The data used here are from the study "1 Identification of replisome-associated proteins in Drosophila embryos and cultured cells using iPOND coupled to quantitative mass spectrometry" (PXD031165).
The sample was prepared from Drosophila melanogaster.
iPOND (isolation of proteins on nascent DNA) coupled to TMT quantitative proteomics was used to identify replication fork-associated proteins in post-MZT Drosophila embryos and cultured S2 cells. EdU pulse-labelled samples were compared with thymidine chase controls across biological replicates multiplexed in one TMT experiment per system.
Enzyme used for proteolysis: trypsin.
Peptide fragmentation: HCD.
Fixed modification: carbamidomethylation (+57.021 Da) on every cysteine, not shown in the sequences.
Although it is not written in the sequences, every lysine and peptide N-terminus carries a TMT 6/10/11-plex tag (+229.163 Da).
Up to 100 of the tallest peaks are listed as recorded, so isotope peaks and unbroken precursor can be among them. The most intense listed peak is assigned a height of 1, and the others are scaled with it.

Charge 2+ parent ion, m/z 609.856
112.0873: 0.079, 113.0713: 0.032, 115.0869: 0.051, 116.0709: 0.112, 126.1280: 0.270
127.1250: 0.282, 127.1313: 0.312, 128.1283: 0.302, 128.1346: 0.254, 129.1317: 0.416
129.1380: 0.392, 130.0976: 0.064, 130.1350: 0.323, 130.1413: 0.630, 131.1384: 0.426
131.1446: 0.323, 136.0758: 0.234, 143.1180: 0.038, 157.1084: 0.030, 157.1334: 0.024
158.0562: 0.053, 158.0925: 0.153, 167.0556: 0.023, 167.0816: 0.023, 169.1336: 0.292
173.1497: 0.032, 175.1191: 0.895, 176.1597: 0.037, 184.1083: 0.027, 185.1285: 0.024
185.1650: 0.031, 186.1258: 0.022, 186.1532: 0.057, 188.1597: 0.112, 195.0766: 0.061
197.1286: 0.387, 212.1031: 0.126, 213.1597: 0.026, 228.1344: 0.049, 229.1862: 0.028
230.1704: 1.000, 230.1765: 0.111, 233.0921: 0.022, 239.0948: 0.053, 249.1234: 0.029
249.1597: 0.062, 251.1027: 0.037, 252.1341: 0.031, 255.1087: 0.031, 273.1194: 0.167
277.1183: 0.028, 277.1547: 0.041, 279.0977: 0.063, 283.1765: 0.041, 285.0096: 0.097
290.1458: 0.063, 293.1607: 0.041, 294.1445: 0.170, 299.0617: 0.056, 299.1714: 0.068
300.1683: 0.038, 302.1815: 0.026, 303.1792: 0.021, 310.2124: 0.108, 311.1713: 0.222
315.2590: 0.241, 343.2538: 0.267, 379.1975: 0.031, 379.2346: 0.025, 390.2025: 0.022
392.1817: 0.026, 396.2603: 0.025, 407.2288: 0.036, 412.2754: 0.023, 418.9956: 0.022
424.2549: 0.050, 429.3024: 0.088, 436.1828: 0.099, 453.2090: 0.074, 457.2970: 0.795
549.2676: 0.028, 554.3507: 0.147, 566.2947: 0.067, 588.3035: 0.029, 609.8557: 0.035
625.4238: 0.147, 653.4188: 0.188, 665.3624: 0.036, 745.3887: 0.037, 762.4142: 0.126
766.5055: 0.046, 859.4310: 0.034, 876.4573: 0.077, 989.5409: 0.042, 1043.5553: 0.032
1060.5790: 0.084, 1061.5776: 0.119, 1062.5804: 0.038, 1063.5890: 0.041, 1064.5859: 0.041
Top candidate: LNPVIYDR
Probability correct: 99%
Modified residues: only the fixed ones
Calculated mass: 1217.6971 Da
Cleavages seen: 7 of 7
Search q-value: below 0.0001
Species: Drosophila melanogaster
Fragment matches:
immonium R-NH3 112.0873
reporter 126.1280
reporter 127.1250
reporter 127.1313
reporter 128.1283
reporter 128.1346
reporter 129.1317
reporter 129.1380
reporter 130.1350
reporter 130.1413
reporter 131.1384
reporter 131.1446
immonium Y 136.0758
y1-H2O 157.1084
y1-NH3 158.0925
int PV-CO 169.1336
y1 175.1191
int NP-CO 184.1083
int VI-CO 185.1650
int PV 197.1286
int NP 212.1031
int VI 213.1597
cleaved tag 230.1704
int IY-CO 249.1597
int YD-CO 251.1027
y2-NH3 273.1194
int IY 277.1547
int YD 279.0977
y2 290.1458
int PVI 310.2124
int NPV 311.1713
a1 315.2590
b1 343.2538
int IYD 392.1817
int NPVI 424.2549
a2 429.3024
y3-NH3 436.1828
y3 453.2090
b2 457.2970
y4-NH3 549.2676
b3 554.3507
y4 566.2947
int PVIYD 588.3035
parent^2 609.8557
a4 625.4238
b4 653.4188
y5 665.3624
y6-NH3 745.3887
y6 762.4142
b5 766.5055
y7-NH3 859.4310
y7 876.4573